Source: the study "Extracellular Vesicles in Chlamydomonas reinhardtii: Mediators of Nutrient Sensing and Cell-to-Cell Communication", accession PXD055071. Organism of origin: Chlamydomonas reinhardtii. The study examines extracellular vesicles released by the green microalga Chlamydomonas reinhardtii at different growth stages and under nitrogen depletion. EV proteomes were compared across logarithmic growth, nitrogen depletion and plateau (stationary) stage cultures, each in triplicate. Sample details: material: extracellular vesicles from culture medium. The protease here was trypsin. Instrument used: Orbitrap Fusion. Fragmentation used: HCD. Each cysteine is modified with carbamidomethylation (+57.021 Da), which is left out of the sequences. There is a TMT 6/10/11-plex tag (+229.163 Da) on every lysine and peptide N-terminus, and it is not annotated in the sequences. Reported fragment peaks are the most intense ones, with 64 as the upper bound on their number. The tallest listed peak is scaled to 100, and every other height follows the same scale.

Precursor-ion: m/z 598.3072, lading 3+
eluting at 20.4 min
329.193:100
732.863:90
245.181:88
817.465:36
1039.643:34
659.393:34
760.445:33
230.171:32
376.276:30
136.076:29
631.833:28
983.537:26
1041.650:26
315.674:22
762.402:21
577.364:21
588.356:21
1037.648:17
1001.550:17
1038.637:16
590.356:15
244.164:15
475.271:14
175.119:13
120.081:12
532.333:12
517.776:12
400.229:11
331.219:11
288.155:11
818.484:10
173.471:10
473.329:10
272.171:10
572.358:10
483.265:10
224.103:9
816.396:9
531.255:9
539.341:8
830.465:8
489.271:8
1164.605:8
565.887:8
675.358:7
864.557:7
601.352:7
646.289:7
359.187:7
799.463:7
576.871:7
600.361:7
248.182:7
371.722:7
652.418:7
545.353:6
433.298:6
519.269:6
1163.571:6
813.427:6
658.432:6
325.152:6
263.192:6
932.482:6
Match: REDSLFGLDSDPGR
Probability correct: 0.99
PTMs: only the fixed ones
Theoretical neutral mass: 1791.8954 Da
Intensity explained: 34%
Bond coverage: 10 of 13
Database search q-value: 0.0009
Organism: Chlamydomonas reinhardtii
Residues whose order the peaks leave open: R1-D3, P12-G13
Fragment ions:
y3	329.19
b11^2	732.86
tag ion	230.17
b9^2	631.83
b3^2	315.67
y1	175.12
imm F	120.08
b7^2	517.78
y8	816.40
y5	531.26
b5	830.47
b6^2	489.27
b10^2	675.36
y6	646.29
b4^2	359.19
y11	1163.57
b5-NH3	813.43